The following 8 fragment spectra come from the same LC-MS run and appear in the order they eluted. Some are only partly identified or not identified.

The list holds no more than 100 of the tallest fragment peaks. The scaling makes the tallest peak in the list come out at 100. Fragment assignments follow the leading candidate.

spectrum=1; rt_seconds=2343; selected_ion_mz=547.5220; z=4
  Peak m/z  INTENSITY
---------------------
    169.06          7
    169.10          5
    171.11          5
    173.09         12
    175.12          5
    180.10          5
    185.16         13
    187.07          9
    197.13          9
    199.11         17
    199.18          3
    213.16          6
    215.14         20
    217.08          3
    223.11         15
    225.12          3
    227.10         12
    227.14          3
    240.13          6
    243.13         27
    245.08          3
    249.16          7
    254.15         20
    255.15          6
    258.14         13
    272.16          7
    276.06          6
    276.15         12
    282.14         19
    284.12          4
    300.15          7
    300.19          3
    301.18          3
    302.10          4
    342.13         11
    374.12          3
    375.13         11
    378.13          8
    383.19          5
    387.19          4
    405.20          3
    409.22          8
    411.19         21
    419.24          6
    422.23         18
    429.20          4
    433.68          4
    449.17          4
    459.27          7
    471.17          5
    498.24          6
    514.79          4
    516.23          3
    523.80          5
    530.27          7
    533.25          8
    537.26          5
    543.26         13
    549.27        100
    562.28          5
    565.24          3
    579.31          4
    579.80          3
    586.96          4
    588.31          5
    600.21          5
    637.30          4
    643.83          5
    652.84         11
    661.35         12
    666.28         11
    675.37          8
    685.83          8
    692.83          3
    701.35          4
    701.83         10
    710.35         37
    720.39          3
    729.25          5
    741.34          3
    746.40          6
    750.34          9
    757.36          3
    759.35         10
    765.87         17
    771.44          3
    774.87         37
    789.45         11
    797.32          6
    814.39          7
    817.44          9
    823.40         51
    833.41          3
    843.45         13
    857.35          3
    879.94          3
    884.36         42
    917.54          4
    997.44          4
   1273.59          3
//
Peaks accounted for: none
Proposed sequence: unidentified
Precursor neutral mass: 2186.059 Da

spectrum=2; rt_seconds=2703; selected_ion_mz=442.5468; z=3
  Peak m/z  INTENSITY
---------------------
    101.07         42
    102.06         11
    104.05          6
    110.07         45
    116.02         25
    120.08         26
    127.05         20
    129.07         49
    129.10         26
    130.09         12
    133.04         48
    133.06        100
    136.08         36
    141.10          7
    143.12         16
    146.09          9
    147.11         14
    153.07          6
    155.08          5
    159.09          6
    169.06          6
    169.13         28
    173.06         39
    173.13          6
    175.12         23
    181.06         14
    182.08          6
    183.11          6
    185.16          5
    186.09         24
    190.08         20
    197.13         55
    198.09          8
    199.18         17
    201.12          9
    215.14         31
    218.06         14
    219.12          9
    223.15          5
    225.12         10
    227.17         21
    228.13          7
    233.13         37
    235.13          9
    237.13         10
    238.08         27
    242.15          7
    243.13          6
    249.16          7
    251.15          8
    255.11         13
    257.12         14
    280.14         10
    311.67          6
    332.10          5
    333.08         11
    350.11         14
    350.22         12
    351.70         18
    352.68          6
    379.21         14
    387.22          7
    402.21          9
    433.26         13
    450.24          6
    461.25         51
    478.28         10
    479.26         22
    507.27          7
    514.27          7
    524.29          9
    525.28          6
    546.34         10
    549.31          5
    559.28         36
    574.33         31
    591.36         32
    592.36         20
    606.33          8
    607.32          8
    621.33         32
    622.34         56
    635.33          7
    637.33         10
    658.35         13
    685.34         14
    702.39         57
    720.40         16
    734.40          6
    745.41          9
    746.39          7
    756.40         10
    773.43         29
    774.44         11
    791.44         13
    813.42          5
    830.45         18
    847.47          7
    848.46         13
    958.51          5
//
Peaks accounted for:
133.06  y1+ +N
190.08  y2+ +G
350.11  y3+ +C[+57.0215]
243.13  b2+ +EI
479.26  b4+ +VH
720.40  b6+ +IQ
791.44  b7+ +A
848.46  b8+ +G
173.06  y2-NH3+
332.10  y3-H2O+
333.08  y3-NH3+
225.12  b2-H2O+
461.25  b4-H2O+
574.33  b5-H2O+
702.39  b6-H2O+
351.70  b6-H2O++
773.43  b7-H2O+
387.22  b7-H2O++
830.45  b8-H2O+
958.51  b9-H2O+
102.06  a1+
215.14  a2+
257.12  internal QAG
350.22  internal IVH
379.21  internal HIQ
450.24  internal HIQA
478.28  internal VHIQ
101.07  imm. Q
110.07  imm. H
133.04  imm. C(cam)
Proposed sequence: EIVHIQAGQC[+57.0215]GN
Certainty: 0.50
Lower-ranked matches: EIVHLQAGQC[+57.0215]GN (prob. 0.50)
Precursor neutral mass: 1324.619 Da

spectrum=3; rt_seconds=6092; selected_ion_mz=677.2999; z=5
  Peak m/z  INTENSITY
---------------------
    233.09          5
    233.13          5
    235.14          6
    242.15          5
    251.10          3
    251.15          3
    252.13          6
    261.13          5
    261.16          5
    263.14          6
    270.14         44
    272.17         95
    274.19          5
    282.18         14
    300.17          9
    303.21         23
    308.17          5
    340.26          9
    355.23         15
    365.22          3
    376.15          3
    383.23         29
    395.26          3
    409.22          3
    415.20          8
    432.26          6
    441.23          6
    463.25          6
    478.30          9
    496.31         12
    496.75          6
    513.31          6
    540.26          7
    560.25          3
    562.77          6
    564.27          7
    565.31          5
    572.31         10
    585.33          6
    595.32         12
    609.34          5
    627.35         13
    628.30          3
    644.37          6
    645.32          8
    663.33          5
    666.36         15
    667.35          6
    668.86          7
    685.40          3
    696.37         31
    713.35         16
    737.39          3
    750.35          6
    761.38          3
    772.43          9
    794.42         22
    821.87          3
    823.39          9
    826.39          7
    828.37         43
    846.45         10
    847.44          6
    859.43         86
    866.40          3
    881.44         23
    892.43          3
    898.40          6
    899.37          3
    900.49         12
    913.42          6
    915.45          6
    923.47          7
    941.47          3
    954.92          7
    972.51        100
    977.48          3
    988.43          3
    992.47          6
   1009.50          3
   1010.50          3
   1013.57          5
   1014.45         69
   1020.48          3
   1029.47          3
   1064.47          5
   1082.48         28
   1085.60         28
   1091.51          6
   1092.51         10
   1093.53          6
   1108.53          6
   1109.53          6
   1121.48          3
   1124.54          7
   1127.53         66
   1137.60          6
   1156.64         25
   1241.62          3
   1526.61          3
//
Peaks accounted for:
303.21  y2+ +KR
565.31  y4+ +FD
666.36  y5+ +T
737.39  y6+ +A
794.42  y7+ +G
881.44  y8+ +S
441.23  y8++
1009.50  y9+ +Q
1124.54  y10+ +D
562.77  y10++
233.09  b2+ +MT
540.26  b5+ +VAH
560.25  b9++
992.47  y9-NH3+
496.75  y9-NH3++
1010.50  y9+ 13C
Proposed sequence: MTVAHMWFDN[+0.9840]QIHEADTTEDQSGATFDKR
Certainty: 0.50
Lower-ranked matches: MTVAHMWFDNQ[+0.9840]IHEADTTEDQSGATFDKR (prob. 0.10); MTVAHMWFDNQIHEADTTEDQSGATFDKR selected as M+1 (prob. 0.10); anything else (prob. 0.30)
Precursor neutral mass: 3381.463 Da

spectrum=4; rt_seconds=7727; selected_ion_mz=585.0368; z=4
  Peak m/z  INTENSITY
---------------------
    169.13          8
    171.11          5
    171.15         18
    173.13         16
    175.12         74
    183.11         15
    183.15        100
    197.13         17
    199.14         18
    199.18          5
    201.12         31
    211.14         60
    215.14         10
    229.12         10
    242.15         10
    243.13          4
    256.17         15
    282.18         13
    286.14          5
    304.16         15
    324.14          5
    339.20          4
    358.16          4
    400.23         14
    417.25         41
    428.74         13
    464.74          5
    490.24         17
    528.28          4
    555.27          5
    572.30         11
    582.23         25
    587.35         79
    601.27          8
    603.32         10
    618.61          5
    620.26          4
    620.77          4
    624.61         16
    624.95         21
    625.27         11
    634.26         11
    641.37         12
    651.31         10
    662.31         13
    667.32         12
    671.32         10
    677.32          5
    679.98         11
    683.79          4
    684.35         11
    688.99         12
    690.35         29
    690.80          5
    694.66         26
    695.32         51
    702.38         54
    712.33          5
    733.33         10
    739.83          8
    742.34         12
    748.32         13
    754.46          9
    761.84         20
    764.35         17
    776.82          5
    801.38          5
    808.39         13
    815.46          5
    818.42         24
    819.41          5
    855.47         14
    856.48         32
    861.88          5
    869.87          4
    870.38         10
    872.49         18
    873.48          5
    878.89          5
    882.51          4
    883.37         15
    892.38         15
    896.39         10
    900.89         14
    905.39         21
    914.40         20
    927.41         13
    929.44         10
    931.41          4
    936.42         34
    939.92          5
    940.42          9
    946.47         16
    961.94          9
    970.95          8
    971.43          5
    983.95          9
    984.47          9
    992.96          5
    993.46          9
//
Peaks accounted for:
175.12  y1+ +R
304.16  y2+ +E
417.25  y3+ +L
587.35  y5+ +GL
702.38  y6+ +D
815.46  y7+ +L
764.35  y14++
900.89  y17++ +GTD
936.42  y18++ +A
992.96  y19++ +L
256.17  b3+ +GVV
892.38  y17-NH3++
927.41  y18-H2O++
983.95  y19-H2O++
242.15  internal LAG
282.18  internal PLA
286.14  internal GLD
339.20  internal PLAG
555.27  internal PLAGTD
993.46  y19++ 13C
Proposed sequence: GVVPLAGTDGETTTQGLDGLLER + a calcium ion in place of two protons (+37.947 Da) (site open)
Certainty: 0.90
Precursor neutral mass: 2336.118 Da

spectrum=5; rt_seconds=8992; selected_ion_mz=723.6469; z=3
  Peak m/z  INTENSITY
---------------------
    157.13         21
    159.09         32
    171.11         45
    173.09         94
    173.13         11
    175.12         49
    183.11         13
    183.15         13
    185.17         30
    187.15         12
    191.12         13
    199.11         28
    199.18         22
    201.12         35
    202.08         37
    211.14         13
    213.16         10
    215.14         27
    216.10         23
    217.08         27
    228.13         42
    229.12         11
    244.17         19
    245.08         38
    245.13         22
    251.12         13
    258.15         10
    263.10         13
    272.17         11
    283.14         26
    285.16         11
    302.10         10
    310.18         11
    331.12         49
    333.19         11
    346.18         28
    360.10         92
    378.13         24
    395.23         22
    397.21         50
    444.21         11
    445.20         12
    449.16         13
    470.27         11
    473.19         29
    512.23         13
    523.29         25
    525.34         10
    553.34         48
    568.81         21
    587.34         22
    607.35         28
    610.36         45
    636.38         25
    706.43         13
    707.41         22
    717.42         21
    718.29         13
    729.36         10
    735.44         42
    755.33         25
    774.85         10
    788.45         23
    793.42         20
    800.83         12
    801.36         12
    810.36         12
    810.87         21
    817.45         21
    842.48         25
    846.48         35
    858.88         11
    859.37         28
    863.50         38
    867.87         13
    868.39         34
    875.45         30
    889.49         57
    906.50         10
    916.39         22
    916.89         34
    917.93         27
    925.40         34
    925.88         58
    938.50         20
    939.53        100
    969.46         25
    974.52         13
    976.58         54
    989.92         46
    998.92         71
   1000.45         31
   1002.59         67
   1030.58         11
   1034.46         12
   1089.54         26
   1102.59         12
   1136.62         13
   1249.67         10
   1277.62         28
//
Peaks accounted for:
310.18  y2+ +YK
397.21  y3+ +S
199.11  y3++
512.23  y4+ +D
755.33  y6+ +NE
868.39  y7+ +L
969.46  y8+ +T
718.29  y12++
774.85  y13++ +I
810.36  y14++ +A
867.87  y15++ +D
925.40  y16++ +D
998.92  y17++ +F
1034.46  y18++ +A
173.09  b2+ +TA
801.36  y14-H2O++
858.88  y15-H2O++
859.37  y15-NH3++
916.39  y16-H2O++
916.89  y16-NH3++
989.92  y17-H2O++
302.10  internal DDA
378.13  internal FDD
444.21  internal DTLN
449.16  internal AFDD
Proposed sequence: TAFDDAIAELDTLNEDSYK + a potassium ion in place of a proton (+37.956 Da) (site open)
Certainty: 0.90
Precursor neutral mass: 2167.919 Da

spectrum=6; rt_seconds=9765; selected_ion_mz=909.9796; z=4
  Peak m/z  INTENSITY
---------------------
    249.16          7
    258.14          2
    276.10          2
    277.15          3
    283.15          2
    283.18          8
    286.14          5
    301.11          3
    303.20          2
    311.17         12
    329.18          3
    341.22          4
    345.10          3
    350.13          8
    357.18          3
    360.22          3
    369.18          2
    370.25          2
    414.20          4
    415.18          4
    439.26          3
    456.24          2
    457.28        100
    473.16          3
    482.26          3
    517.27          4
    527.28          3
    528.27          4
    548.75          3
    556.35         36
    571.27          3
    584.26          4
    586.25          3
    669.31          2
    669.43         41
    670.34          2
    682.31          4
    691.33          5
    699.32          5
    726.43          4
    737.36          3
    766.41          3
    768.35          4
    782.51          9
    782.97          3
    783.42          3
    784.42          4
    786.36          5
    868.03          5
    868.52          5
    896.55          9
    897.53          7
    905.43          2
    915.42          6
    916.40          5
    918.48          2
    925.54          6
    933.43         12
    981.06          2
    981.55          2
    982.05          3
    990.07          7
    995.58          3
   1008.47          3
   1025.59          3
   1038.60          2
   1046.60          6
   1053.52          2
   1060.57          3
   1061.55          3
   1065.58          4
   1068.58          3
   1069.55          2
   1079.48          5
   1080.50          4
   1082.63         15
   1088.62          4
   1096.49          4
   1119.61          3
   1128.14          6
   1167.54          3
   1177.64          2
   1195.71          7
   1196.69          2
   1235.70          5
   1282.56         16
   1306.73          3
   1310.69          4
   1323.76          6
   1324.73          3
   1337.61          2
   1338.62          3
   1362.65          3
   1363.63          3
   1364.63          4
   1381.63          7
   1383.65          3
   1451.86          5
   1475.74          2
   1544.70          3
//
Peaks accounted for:
303.20  y3+ +GVK
360.22  y4+ +G
457.28  y5+ +P
556.35  y6+ +V
669.43  y7+ +I
782.51  y8+ +L
896.55  y9+ +N
1025.59  y10+ +E
1082.63  y11+ +G
1195.71  y12+ +I
1323.76  y13+ +Q
1451.86  y14+ +K
726.43  y14++
782.97  y15++ +I
868.03  y17++ +GL
925.54  y18++ +D
990.07  y19++ +E
1046.60  y20++ +L
1128.14  y21++ +Y
341.22  b3+ +IIN
456.24  b4+ +D
571.27  b5+ +D
699.32  b6+ +Q
786.36  b7+ +S
933.43  b8+ +F
1096.49  b9+ +Y
1167.54  b10+ +A
1282.56  b11+ +D
1381.63  b12+ +V
1544.70  b13+ +Y
1065.58  y11-NH3+
1306.73  y13-NH3+
981.06  y19-H2O++
981.55  y19-NH3++
1119.61  y21-NH3++
682.31  b6-NH3+
768.35  b7-H2O+
915.42  b8-H2O+
916.40  b8-NH3+
1079.48  b9-NH3+
1363.63  b12-H2O+
1475.74  b26-NH3++
905.43  a8+
249.16  internal YL-CO
277.15  internal YL
286.14  internal ADV
301.11  internal GEN
311.17  internal VPGG
345.10  internal NDD
350.13  internal YAD
357.18  internal ENL
370.25  internal IKQ
414.20  internal IGEN
415.18  internal LEDG
473.16  internal NDDQ
982.05  y19-NH3++ 13C
1364.63  b12-H2O+ 13C
Proposed sequence: IINDDQSFYADVYLEDGLIKQIGENLIVPGGVK selected as M+1
Certainty: 0.99
Modified residues: none; Cleavages seen: 27 of 32; Precursor neutral mass: 3635.889 Da (M+1 peak); Residues the ladder does not order: I1-N3, G17-L18, G31-K33

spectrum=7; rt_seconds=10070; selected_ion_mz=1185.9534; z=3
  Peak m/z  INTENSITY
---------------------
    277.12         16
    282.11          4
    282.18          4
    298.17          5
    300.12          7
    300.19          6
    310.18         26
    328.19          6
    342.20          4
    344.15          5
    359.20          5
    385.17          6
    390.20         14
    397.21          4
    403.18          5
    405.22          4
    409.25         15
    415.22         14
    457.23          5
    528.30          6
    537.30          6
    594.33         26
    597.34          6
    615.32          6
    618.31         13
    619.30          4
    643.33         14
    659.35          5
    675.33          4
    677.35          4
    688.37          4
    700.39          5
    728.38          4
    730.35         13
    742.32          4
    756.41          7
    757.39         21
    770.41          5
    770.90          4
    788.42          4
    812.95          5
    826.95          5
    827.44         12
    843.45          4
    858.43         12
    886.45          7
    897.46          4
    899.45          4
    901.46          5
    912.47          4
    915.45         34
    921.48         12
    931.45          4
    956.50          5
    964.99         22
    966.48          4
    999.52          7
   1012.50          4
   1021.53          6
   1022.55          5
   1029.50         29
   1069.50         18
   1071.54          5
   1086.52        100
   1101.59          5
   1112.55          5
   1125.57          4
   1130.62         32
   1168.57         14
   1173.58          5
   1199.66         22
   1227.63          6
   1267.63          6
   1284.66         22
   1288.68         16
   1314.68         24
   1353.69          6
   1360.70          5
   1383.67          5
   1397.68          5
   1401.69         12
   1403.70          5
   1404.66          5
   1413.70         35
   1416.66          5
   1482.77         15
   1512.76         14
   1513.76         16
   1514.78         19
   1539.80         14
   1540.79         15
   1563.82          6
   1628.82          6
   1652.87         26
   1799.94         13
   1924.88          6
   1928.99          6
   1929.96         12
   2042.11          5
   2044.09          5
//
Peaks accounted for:
310.18  y2+ +YK
409.25  y3+ +V
537.30  y4+ +Q
594.33  y5+ +G
757.39  y6+ +Y
858.43  y7+ +T
915.45  y8+ +G
1029.50  y9+ +N
1086.52  y10+ +G
1284.66  y12+ +VV
1413.70  y13+ +E
1512.76  y14+ +V
1513.76  y28++
300.19  b3+ +SLV
415.22  b4+ +D
528.30  b5+ +I
643.33  b6+ +D
756.41  b7+ +L
843.45  b8+ +S
1199.66  b11+ +SLR
1314.68  b12+ +D
1482.77  b14+ +PA
1539.80  b15+ +G
770.41  b15++
1652.87  b16+ +I
826.95  b16++
1799.94  b17+ +F
1928.99  b18+ +E
964.99  b18++
2042.11  b19+ +L
1021.53  b19++
897.46  y8-H2O+
1069.50  y10-NH3+
1168.57  y11-NH3+
1267.63  y12-NH3+
999.52  y18-NH3++
282.18  b3-H2O+
397.21  b4-H2O+
912.47  b9-H2O+
956.50  b18-NH3++
277.12  internal FE
328.19  internal LVD
342.20  internal IDL
344.15  internal DID
390.20  internal IFE
403.18  internal DLSS
457.23  internal DIDL
615.32  internal PAGIFE
Proposed sequence: SLVDIDLSSLRDPAGIFELVEVVGNGTYGQVYK selected as M+2
Certainty: 0.99
Modified residues: none; Cleavages seen: 25 of 32; Precursor neutral mass: 3554.838 Da (M+2 peak); Residues the ladder does not order: S1-V3, S9-R11, P13-A14, Y32-K33

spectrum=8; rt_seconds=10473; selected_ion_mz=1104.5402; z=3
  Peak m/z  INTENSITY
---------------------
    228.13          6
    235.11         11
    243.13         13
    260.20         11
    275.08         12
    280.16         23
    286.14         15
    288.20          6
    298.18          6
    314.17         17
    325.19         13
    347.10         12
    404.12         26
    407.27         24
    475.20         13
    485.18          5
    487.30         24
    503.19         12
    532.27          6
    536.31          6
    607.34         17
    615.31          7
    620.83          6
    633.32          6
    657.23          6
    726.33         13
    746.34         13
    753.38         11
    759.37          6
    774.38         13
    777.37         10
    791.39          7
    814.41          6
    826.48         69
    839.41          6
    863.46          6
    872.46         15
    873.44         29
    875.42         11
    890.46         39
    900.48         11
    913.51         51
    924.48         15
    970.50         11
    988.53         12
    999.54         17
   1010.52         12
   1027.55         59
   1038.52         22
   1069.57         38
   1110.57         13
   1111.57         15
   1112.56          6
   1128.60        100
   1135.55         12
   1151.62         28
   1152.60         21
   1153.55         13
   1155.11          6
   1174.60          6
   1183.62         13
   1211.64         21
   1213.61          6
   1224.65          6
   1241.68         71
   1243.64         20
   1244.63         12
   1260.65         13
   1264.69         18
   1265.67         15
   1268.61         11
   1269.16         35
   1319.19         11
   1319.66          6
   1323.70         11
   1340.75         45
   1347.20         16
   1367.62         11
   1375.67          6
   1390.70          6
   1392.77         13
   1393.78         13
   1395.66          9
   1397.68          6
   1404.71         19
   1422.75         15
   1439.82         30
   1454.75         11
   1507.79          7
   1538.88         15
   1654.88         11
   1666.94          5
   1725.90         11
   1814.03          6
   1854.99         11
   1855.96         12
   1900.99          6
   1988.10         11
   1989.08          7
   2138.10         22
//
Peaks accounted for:
260.20  y2+ +LK
407.27  y3+ +F
536.31  y4+ +E
607.34  y5+ +A
924.48  y8+ +SMV
1038.52  y9+ +N
1151.62  y10+ +I
1264.69  y11+ +L
1392.77  y12+ +K
1654.88  y14+ +FD
1725.90  y15+ +A
863.46  y15++
1854.99  y16+ +E
2138.10  y19+ +PSV
1069.57  y19++
1211.64  y23++
1269.16  y24++ +N[+0.9840]
1347.20  y26++ +GV
275.08  b3+ +GC[+57.0215]G
404.12  b4+ +E
503.19  b5+ +V
1174.60  y22-NH3++
1260.65  y24-NH3++
485.18  b5-H2O+
657.23  b7-NH3+
475.20  a5+
228.13  internal GVA
286.14  internal GEV
325.19  internal GVAP
347.10  internal C[+57.0215]GE
1393.78  y12+ 13C
Proposed sequence: GC[+57.0215]GEVNGVN[+0.9840]GGVAPSVEAFDKLINSMVAEFLK selected as M+2
Certainty: 0.90
Modified residues: carbamidomethylation on C2 and deamidation on N9; Cleavages seen: 19 of 31; Precursor neutral mass: 3310.599 Da (M+2 peak); Residues the ladder does not order: G1-G3, G7-V8, G10-A13, P14-V16, F19-D20, S25-V27, L31-K32

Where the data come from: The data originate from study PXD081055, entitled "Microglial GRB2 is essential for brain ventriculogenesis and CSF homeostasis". Species: Mus musculus. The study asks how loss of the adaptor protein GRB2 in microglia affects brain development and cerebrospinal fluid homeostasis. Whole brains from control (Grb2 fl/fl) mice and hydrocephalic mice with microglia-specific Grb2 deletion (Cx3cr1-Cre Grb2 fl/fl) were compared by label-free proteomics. Experimental condition: material: whole brain; genotype: wild type (Grb2 fl/fl control). The enzyme used for digestion was trypsin. MS/MS on Q Exactive Plus, fragmentation by HCD.